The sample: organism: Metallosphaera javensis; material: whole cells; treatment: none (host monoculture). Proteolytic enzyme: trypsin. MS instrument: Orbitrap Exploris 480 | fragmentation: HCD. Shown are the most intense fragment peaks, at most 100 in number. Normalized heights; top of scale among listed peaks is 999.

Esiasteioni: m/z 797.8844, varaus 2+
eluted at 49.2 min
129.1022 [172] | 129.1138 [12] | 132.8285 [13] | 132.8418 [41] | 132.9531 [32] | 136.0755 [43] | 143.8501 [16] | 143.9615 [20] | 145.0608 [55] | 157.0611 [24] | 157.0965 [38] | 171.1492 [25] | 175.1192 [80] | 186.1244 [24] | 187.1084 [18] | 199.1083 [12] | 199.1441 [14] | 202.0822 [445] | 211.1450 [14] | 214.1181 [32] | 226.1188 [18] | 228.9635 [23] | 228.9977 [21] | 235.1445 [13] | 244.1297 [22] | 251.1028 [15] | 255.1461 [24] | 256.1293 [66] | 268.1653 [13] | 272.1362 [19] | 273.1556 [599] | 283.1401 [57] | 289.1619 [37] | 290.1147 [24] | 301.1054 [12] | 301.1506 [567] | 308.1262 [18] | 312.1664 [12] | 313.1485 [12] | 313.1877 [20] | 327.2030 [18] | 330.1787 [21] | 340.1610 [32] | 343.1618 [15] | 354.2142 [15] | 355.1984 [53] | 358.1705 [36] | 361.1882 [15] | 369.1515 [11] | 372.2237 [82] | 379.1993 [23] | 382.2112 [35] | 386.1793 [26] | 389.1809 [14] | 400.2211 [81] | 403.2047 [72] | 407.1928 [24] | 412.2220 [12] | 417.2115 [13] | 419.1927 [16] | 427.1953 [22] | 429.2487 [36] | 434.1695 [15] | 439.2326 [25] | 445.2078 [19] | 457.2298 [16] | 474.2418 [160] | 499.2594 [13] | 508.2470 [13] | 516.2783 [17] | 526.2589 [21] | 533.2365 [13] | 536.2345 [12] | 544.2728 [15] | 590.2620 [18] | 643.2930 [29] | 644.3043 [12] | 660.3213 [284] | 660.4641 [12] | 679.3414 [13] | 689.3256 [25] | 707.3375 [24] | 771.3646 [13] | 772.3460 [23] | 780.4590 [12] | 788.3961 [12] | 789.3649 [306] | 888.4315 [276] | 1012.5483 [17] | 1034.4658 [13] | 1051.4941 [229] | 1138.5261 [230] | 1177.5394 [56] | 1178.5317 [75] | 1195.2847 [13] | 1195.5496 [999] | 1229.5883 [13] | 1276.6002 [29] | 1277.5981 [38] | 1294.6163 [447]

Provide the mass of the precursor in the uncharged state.
1593.754 Da [(m/z − 1.00728) × 2].

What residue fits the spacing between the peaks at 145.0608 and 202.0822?
Between the peaks lies a gap of 57.0214, matching glycine (G), for which the residue mass is 57.0215.

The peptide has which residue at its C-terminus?
Residue: arginine (R).

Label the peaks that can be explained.
int. GV-CO at 129.10, immonium R at 129.11, immonium Y at 136.08, b(2) at 145.06, int. GV at 157.10, int. VV-CO at 171.15, y(1) at 175.12, int. VV at 199.14, b(3) at 202.08, int. GGV at 214.12, int. VGS-H2O at 226.12, int. VGS at 244.13, int. SY at 251.10, y(2)-NH3 at 272.14, a(4) at 273.16, b(4)-H2O at 283.14, y(2) at 289.16, int. GSY-H2O at 290.11, b(4) at 301.15, int. GSY at 308.13, int. GGVV at 313.19, a(5) at 372.22, b(5)-H2O at 382.21, y(3)-NH3 at 386.18, b(5) at 400.22, y(3) at 403.20, int. VGSY at 407.19, b(6)-H2O at 439.23, y(4) at 474.24, a(7) at 516.28, b(7) at 544.27, y(5)-NH3 at 643.29, y(5) at 660.32, a(8) at 679.34, b(8)-H2O at 689.33, b(8) at 707.34, b(9)-H2O at 788.40, y(6) at 789.36, y(7) at 888.43, y(8)-NH3 at 1034.47, y(8) at 1051.49, y(9) at 1138.53, y(10)-H2O at 1177.54, y(10)-NH3 at 1178.53, y(10) at 1195.55, y(11)-H2O at 1276.60, y(11)-NH3 at 1277.60, y(11) at 1294.62

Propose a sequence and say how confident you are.
SGGVVGSYVEWANNR
Probability correct: 99%

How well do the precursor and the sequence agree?
Referenced to the computed m/z of 797.8841, the error is +0.4 ppm.